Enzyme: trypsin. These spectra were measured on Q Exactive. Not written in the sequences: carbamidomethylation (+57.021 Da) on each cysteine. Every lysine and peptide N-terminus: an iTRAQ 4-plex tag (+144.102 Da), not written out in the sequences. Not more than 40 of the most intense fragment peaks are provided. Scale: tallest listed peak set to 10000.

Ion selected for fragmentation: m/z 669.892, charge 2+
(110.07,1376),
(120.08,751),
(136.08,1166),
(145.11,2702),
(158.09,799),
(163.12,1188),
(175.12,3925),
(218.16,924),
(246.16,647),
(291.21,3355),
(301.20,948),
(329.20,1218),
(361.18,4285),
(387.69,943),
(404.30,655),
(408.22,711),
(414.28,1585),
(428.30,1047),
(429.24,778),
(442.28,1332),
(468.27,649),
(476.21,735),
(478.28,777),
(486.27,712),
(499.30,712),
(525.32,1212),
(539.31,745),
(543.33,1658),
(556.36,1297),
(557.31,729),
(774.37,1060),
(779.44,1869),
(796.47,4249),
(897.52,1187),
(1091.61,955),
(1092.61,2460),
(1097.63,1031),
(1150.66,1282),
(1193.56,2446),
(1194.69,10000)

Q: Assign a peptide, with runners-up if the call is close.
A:
  PSLTPPVNITR - highly likely, 90%

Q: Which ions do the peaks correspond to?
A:
ion	m/z
intact tag	145.11
y1-NH3	158.09
y1	175.12
a2	301.20
b2	329.20
int. PPVN	408.22
a3	414.28
b3	442.28
b4-H2O	525.32
b4	543.33
y7-NH3	779.44
y7	796.47
y8	897.52
y10	1097.63

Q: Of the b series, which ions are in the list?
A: b2, b3 and b4.